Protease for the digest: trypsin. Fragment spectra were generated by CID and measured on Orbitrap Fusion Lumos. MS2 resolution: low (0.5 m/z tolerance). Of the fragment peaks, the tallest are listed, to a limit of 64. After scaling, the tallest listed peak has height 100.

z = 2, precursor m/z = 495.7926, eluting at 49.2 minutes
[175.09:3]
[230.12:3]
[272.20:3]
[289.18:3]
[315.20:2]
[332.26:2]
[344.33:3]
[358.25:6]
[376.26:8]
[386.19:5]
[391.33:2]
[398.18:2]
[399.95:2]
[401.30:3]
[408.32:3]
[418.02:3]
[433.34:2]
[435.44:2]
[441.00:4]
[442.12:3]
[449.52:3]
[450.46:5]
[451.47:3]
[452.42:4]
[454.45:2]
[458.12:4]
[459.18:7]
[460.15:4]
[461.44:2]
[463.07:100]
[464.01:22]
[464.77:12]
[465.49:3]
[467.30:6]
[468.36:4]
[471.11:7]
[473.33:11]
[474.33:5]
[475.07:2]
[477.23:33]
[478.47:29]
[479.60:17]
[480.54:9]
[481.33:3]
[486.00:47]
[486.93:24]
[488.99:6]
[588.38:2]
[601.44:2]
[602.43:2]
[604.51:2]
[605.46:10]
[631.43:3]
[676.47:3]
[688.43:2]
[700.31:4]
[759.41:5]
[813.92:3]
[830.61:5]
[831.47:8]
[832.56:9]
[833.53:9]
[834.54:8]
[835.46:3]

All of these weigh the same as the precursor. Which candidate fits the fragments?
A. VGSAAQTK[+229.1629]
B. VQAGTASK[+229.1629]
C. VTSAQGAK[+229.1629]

Option A. Matches (b and y ions) = 8 for A, 2 for B and 2 for C.

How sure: 0.98
Labelled peaks:
376.26  y1
477.23  y2
605.46  y3
676.47  y4
315.20  b4
386.19  b5
588.38  y3-NH3